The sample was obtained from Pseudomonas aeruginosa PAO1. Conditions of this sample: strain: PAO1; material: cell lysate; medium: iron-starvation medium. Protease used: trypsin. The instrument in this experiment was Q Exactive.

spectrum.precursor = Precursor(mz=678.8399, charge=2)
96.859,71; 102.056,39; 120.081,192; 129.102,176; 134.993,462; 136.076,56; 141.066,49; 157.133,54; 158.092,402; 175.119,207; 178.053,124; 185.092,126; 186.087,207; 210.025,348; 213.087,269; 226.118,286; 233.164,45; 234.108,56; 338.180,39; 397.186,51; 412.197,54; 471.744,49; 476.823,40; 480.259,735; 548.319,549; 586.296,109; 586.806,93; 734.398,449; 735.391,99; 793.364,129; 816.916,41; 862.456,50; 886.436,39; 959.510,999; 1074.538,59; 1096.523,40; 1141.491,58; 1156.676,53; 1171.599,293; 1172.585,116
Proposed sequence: NAPDPQWPLYR (0.99)
Formula: C63H89N17O17
Theoretical neutral mass: 1355.6622 Da
Precursor mass error: +2.2 ppm
Protein: Deoxyguanosinetriphosphate triphosphohydrolase-like protein (dgt2, Q9HZG5)
Position in protein: 402-412
Stretches of unproven order: N1-A2, P8-L9
Peak labels:
ion	m/z
y_7	959.51
y_7^2	480.26
y_4	548.32
y_5	734.40
a_2	158.09
y_9	1171.60
internal PQ	226.12
internal PD	213.09
y_1	175.12
b_2	186.09
internal PD-CO	185.09
y_9^2	586.30
y_8	1074.54
imm Y	136.08
internal PQW	412.20
y_6	862.46
y_7-NH3^2	471.74
y_2	338.18